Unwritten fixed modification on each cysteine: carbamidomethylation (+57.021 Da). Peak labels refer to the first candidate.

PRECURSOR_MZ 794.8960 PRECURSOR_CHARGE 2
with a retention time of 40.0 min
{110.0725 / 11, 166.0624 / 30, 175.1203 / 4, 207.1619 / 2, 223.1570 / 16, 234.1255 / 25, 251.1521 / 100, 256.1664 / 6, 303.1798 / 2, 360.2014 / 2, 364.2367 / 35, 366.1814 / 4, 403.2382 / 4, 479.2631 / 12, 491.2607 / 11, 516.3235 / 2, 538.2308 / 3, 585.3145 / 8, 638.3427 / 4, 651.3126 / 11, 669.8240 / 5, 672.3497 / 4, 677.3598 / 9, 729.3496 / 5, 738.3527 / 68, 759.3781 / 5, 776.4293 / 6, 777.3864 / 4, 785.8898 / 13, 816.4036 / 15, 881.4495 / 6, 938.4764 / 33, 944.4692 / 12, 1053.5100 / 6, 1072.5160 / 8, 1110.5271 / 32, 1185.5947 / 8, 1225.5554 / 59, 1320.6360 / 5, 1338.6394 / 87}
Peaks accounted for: y1 175.12 | y3 303.18 | y5 491.26 | y7 677.36 | y9 881.45 | y10 938.48 | y11 1053.51 | y12 1110.53 | y13 1225.56 | y14 1338.64 | y14^2 669.82 | y15^2 738.35 | b2 251.15 | b3 364.24 | b4 479.26 | b6 651.31 | y14-18 1320.64 | y15-18^2 729.35 | a2 223.16 | prec-18^2 785.89 | internal HLD 366.18 | imm(H) 110.07
Assignment: IHLDGDGGFSVSTAGR
Chance of being right: 0.99
Competing matches: -
Modified residues: none; Chemical formula: C67H105N21O24; Calculated monoisotopic mass: 1587.7641 Da; Mass error: +8.4 ppm; Protein: Protein phosphatase Slingshot homolog 1 (SSH1, Q8WYL5); Precursor neutral mass: 1587.777 Da; Order not fixed by the main ion series: G8-F9, S10-V11, S12-T13, A14-G15

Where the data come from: The sample comes from Homo sapiens. Enzyme used for proteolysis: trypsin. Method used for fragmentation: HCD.